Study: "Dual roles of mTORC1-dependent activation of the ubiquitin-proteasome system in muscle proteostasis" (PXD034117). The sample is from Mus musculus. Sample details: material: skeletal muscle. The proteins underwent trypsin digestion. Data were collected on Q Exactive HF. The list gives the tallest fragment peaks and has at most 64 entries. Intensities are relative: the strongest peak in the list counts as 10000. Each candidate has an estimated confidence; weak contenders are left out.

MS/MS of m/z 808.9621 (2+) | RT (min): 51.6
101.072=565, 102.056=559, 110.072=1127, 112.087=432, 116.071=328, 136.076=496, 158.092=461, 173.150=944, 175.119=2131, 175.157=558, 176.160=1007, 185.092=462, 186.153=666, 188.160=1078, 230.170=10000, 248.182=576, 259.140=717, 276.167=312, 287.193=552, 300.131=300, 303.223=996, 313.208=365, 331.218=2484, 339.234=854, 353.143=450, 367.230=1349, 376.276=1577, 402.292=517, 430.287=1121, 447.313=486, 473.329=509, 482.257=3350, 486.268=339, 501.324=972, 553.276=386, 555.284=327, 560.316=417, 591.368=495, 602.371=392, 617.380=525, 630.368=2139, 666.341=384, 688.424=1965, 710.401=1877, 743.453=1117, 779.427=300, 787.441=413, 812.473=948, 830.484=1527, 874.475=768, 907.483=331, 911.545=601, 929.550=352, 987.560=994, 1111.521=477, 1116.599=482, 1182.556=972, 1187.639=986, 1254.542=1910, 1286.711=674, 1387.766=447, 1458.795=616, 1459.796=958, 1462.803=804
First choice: [TMT6plex]-TVAELSVQGNLTR
P(correct): 99%
Other possibilities: -
Theoretical neutral mass: 1615.9096 Da; Precursor mass error: +0.0 ppm; Share of listed intensity explained: 54%; Bonds covered: 10 of 12; Source protein: Obscurin (Obscn, A2AAJ9); Residues: 410-422; Species: Mus musculus; Order not shown by the fragments: G9-L11
Peak assignments: 101.072: imm. Q; 102.056: imm. E; 112.087: imm. R-NH3; 158.092: y1-NH3+; 175.119: y1+; 230.170: tag ion; 259.140: y2-NH3+; 276.167: y2+; 300.131: int(QGN); 303.223: a1+; 331.218: b1+; 402.292: a2+; 430.287: b2+; 473.329: a3+; 486.268: y4-NH3+; 501.324: b3+; 560.316: y5+; 602.371: a4+; 630.368: b4+; 743.453: b5+; 787.441: y7+; 812.473: b6-H2O+; 830.484: b6+; 874.475: y8+; 911.545: b7-H2O+; 929.550: b7+; 987.560: y9+; 1116.599: y10+; 1187.639: y11+; 1286.711: y12+